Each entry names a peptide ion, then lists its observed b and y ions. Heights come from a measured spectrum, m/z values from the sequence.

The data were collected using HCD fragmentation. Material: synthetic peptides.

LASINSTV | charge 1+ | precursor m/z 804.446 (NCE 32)
272.16	9999 [b3]
185.13	4824 [b2]
219.13	3176 [y2]
499.29	1999 [b5]
420.21	1294 [y4]
385.24	1059 [b4]
586.32	823 [b6]
306.17	706 [y3]
687.37	588 [b7]
118.09	235 [y1]

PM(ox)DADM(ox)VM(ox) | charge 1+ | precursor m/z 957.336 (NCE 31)
546.19	9999 [b5]
431.16	4699 [b4]
360.12	4299 [b3]
245.10	3999 [b2]
693.22	2700 [b6]
792.29	2500 [b7]
412.16	1899 [y3]
166.05	1600 [y1]
265.12	1500 [y2]
527.18	1100 [y4]

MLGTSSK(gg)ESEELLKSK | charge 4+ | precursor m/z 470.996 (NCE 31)
739.89	9999 [y12++]
818.92	6298 [y14++]
475.32	6201 [y4]
696.37	4899 [y11++]
362.24	4699 [y3]
234.14	4499 [y2]
245.13	4199 [b2]
588.41	4099 [y5]
717.45	3899 [y6]
467.27	3701 [y8++]
652.86	3300 [y10++]
531.79	3200 [y9++]
790.41	3200 [y13++]
527.28	2500 [y13+++]
546.28	2500 [y14+++]
933.53	2400 [y8]
493.59	1899 [y12+++]
147.11	1700 [y1]
1062.57	1400 [y9]
294.71	1200 [y5++]
583.98	1200 [y15+++]
846.49	1200 [y7]
359.23	900 [y6++]
423.75	600 [y7++]
302.15	500 [b3]
464.58	500 [y11+++]
403.20	400 [b4]
435.57	400 [y10+++]
647.28	400 [b11++]
238.17	300 [y4++]

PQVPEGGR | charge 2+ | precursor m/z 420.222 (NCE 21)
515.26	9999 [y5]
226.12	5771 [b2]
614.33	5385 [y6]
325.19	5000 [b3]
742.38	1153 [y7]

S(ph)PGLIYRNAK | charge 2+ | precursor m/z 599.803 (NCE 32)
877.53	9999 [y7]
516.30	9398 [y9++]
764.44	6098 [y6]
651.36	5000 [y5]
934.55	3200 [y8]
439.27	2600 [y7++]
467.78	1899 [y8++]
265.06	1100 [b2]
322.08	1000 [b3]
147.11	900 [y1]
488.29	800 [y4]
382.72	600 [y6++]
332.19	400 [y3]
1031.60	400 [y9]
218.15	300 [y2]
435.16	300 [b4]
1052.49	200 [b9]

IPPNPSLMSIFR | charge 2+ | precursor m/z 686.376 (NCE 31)
629.83	9999 [y11++]
1161.61	3798 [y10]
950.51	1800 [y8]
211.14	800 [b2]
581.31	700 [y10++]
1064.56	400 [y9]
175.12	300 [y1]
475.76	300 [y8++]
653.34	200 [y5]
853.46	200 [y7]
422.24	100 [b4]
522.30	100 [y4]
766.43	100 [y6]

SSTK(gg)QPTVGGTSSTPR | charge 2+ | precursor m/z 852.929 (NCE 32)
1059.54	9999 [y11]
762.37	2099 [y8]
1187.60	1800 [y12]
646.32	900 [b5]
472.25	500 [b8++]
518.26	500 [b4]
861.44	500 [y9]
962.49	500 [y10]
272.17	400 [y2]
547.28	300 [y5]
705.35	300 [y7]
943.48	200 [b8]
648.33	100 [y6]
715.37	100 [y13++]
844.42	100 [b7]
1429.74	100 [y13]

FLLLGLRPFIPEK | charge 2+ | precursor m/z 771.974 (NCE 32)
373.21	9999 [y3]
1170.74	7499 [b10]
261.16	5600 [b2]
1056.62	3701 [y9]
1169.70	2700 [y10]
1057.66	2600 [b9]
147.11	2099 [y1]
1282.79	1899 [y11]
641.90	1400 [y11++]
276.16	1000 [y2]
813.53	900 [b7]
1396.84	900 [b12]
910.59	800 [b8]
585.36	500 [y10++]
698.44	500 [y12++]
730.41	500 [y6]
886.51	400 [y7]
999.60	400 [y8]
486.29	300 [y4]
544.35	300 [b5]
487.33	200 [b4]
529.33	200 [b9++]
528.81	100 [y9++]
1395.87	100 [y12]

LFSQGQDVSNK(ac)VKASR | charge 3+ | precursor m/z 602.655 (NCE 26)
773.40	9999 [y14++]
665.86	5600 [y12++]
261.16	1500 [b2]
846.94	1400 [y15++]
729.89	1200 [y13++]
573.32	1100 [y10++]
637.35	800 [y11++]
466.27	600 [y8++]
515.80	600 [y9++]
931.53	500 [y8]
333.19	300 [y3]
348.19	300 [b3]
461.28	300 [y4]
560.35	200 [y5]
1030.60	200 [y9]
1145.63	200 [y10]
262.15	100 [y2]
844.50	100 [y7]
1330.71	100 [y12]

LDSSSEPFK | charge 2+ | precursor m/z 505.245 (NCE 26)
781.37	9999 [y7]
896.40	5400 [y8]
229.12	5097 [b2]
391.23	1999 [y3]
694.34	1600 [y6]
607.31	1500 [y5]
316.15	500 [b3]
147.11	400 [y1]
520.28	300 [y4]
294.18	200 [y2]
391.19	100 [y7++]

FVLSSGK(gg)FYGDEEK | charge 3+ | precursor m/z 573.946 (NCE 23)
737.35	9999 [y12++]
247.14	2400 [b2]
680.80	2099 [y11++]
577.25	800 [y5]
637.29	800 [y10++]
740.31	800 [y6]
786.88	800 [y13++]
887.38	600 [y7]
360.23	300 [b3]
593.77	200 [y9++]
276.16	100 [y2]
417.23	100 [b7++]
444.19	100 [y7++]
565.26	100 [y8++]
833.45	100 [b7]
980.52	100 [b8]
1186.54	100 [y9]

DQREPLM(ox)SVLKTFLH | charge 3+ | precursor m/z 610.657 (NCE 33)
156.08	9999 [y1]
758.46	2199 [y6]
739.37	2099 [b6]
645.37	1800 [y5]
443.71	1300 [b7++]
517.28	1300 [y4]
269.16	1200 [y2]
529.24	1200 [b4]
313.65	900 [b5++]
487.22	900 [b8++]
944.56	800 [y8]
379.73	700 [y6++]
973.44	600 [b8]
1185.59	600 [b10]
370.19	500 [b6++]
416.23	500 [y3]
886.41	500 [b7]
323.19	400 [y5++]
400.19	400 [b3]
472.78	400 [y8++]
546.30	400 [y9++]
707.87	400 [b12++]
857.52	400 [y7]
1072.51	400 [b9]
244.09	300 [b2]
265.12	300 [b4++]
429.27	300 [y7++]
626.29	300 [b5]
781.41	300 [b13++]
837.95	300 [b14++]
536.76	200 [b9++]
593.30	200 [b10++]
651.37	200 [y11++]
793.94	200 [y13++]

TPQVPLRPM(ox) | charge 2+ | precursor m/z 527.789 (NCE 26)
629.34	9999 [y5]
426.23	3501 [b4]
477.27	3300 [y8++]
728.41	1500 [y6]
856.47	1200 [y7]
327.17	1100 [b3]
199.11	700 [b2]
315.18	700 [y5++]
166.05	500 [y1]
263.11	400 [y2]
428.74	400 [y7++]
792.47	300 [b7]
419.21	200 [y3]
532.29	200 [y4]
445.27	100 [b8++]